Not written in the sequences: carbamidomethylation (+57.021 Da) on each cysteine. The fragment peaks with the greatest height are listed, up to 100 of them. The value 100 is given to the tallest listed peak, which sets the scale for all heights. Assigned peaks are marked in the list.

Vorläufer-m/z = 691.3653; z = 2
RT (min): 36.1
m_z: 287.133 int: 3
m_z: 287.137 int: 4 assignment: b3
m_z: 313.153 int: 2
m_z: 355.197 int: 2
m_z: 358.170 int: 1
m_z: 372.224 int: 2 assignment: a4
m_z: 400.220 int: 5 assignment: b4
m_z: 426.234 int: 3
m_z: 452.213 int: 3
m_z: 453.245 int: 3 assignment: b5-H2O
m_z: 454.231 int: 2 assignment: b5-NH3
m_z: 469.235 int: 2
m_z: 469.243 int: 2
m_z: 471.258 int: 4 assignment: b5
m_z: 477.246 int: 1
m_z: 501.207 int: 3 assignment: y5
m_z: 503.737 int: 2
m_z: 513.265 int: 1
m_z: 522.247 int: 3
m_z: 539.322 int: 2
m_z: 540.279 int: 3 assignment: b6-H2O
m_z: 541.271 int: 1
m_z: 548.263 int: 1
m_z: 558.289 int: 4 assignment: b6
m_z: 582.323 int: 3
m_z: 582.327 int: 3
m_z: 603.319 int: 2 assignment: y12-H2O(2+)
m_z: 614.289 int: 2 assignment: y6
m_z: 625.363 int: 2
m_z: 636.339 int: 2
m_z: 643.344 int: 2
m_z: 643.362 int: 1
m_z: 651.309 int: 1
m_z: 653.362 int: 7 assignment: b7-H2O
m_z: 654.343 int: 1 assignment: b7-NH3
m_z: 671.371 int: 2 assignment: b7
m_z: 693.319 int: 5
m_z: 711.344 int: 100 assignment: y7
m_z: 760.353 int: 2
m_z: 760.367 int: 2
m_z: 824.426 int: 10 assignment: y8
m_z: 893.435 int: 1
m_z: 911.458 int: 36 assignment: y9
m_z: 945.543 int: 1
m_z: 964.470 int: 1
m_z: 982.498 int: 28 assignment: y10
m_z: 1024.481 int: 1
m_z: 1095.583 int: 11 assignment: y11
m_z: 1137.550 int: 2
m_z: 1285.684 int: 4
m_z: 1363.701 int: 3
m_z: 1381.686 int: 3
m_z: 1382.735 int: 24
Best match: TGQLASIPIGDN[Ammonia-loss]GR
ID confidence: 0.70
Other candidates: n/a

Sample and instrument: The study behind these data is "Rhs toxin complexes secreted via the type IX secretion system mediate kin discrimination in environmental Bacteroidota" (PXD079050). Source species: Chryseobacterium nematophagum. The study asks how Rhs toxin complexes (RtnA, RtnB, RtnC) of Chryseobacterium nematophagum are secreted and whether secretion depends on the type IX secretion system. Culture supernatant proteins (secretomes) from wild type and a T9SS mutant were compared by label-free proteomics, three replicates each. Sample details: material: culture supernatant (secreted proteins); genotype: wild type; time: overnight culture; extract: TCA precipitation. The proteins were cleaved with trypsin. Mass spectrometer used: timsTOF HT.